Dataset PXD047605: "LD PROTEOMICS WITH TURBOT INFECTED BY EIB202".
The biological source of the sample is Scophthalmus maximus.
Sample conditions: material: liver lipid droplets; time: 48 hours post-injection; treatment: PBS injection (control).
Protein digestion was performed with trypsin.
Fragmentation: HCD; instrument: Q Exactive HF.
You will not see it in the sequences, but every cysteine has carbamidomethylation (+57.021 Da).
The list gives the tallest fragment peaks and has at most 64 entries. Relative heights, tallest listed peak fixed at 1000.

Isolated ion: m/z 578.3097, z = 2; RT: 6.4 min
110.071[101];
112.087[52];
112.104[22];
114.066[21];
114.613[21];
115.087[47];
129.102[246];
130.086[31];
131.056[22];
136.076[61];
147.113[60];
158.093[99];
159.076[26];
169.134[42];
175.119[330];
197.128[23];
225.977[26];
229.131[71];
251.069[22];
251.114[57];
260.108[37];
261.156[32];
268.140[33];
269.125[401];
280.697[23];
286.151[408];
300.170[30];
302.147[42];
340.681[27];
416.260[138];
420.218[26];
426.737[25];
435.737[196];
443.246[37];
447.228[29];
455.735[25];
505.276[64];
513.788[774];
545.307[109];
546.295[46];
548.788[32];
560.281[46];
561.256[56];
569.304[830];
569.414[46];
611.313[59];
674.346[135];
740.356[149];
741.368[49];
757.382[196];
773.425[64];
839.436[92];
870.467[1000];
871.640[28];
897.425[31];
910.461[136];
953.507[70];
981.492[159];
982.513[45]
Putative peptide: ERPVEEVAAR - secure
Elemental formula: C48H82N16O17 | Theoretical neutral mass: 1154.6044 Da | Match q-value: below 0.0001 | Precursor neutral mass: 1154.605 Da | Stretches of unproven order: P3-V4
Peak annotations: 175.119: y1 +R, 416.260: y4 +VAA, 545.307: y5 +E, 674.346: y6 +E, 870.467: y8 +PV, 435.737: y8^2, 513.788: y9^2 +R, 286.151: b2 +ER, 611.313: b5 +PVE, 740.356: b6 +E, 420.218: b7^2 +V, 910.461: b8 +A, 455.735: b8^2, 981.492: b9 +A, 158.093: y1-NH3, 229.131: y2-NH3, 300.170: y3-NH3, 505.276: y9-NH3^2, 268.140: b2-H2O, 269.125: b2-NH3, 953.507: a9, 569.304: precursor-H2O^2, 169.134: internal PV-CO, 197.128: internal PV, 112.087: imm R-NH3